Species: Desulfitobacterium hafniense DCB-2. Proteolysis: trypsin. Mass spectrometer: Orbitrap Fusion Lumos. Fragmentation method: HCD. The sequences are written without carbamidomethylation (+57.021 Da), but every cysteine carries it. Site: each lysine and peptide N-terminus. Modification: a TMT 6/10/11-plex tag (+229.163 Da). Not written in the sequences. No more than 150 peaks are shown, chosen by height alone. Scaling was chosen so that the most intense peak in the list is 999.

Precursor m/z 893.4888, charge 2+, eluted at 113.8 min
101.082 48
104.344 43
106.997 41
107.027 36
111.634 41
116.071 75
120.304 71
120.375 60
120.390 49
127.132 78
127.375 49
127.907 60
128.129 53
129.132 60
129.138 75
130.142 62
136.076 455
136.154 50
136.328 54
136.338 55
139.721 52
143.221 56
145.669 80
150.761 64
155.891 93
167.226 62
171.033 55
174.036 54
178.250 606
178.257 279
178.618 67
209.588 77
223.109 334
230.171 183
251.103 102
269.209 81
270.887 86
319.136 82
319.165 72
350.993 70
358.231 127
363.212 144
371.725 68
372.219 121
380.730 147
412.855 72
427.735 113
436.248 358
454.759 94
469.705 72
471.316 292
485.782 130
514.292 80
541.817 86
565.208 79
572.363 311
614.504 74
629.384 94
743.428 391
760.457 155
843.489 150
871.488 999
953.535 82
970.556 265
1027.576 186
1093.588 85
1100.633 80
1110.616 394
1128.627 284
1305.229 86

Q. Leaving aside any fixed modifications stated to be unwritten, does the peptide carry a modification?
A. Modifications to report: none.

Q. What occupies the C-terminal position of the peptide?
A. It is tyrosine (Y).

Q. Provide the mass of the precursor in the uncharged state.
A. A neutral mass of 1784.963 Da follows from (m/z − 1.00728) × 2.

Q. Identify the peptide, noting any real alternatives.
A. QLTGNQVGTLLSYY
Assignment confidence: almost certain, 99%

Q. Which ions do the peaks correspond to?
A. 871.49 [b_6] | 136.08 [immonium Y] | 1110.62 [b_9-H2O] | 743.43 [b_5] | 223.11 [int SY-CO] | 572.36 [b_3] | 471.32 [b_2] | 1128.63 [b_9] | 970.56 [b_7] | 1027.58 [b_8] | 230.17 [tag ion] | 843.49 [a_6] | 358.23 [b_1] | 251.10 [int SY] | 629.38 [b_4] | 953.54 [b_7-NH3] | 1100.63 [a_9] | 127.13 [reporter ion] | 129.14 [reporter ion] | 130.14 [reporter ion] | 129.13 [reporter ion] | 128.13 [reporter ion]

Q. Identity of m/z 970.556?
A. The ion at m/z 970.556 is b_7, corresponding to the first 7 residues (QLTGNQV), charge 1+.

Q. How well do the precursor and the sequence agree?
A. The error is +6.7 ppm relative to the theoretical m/z of 893.4829.